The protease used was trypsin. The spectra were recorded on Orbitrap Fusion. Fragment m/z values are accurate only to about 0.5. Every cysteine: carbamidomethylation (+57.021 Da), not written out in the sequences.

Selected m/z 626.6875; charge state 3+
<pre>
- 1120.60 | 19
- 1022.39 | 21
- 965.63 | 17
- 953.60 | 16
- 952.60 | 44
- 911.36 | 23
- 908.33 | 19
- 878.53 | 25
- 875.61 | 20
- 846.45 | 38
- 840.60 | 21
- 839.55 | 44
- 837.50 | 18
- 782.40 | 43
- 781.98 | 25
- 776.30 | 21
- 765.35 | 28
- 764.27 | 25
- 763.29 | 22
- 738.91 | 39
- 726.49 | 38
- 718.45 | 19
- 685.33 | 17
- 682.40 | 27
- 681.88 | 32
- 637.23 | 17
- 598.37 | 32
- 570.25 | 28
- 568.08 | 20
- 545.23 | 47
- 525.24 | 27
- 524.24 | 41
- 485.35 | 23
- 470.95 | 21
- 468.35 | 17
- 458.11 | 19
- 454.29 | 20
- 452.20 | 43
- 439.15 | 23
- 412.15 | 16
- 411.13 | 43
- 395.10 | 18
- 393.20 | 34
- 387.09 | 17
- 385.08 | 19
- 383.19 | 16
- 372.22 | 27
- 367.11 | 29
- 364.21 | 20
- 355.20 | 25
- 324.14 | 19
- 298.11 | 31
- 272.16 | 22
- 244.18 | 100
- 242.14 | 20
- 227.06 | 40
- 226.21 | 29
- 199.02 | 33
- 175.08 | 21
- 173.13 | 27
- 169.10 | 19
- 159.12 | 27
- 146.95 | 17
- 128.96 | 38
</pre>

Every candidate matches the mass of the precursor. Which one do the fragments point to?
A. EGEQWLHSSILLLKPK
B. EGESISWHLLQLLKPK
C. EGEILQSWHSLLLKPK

B, peptide EGESISWHLLQLLKPK. Match counts for b and y ions: 9 for A, 14 for B and 8 for C.

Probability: 99%
Assigned peaks:
y1 146.95
b2-H2O 169.10
y2 244.18
b3-H2O 298.11
y3-NH3 355.20
y9^3 or y6^2 364.21
y3 372.22
b4-H2O 385.08
y4 485.35
y9^2 545.23
y5 598.37
y11^2 681.88
y6 726.49
y12^2 738.91
y13^2 782.40
y14-H2O^2 837.50
y7 839.55
y7 13C 840.60
y14^2 846.45
b8-H2O 908.33
y8 952.60
y8 13C 953.60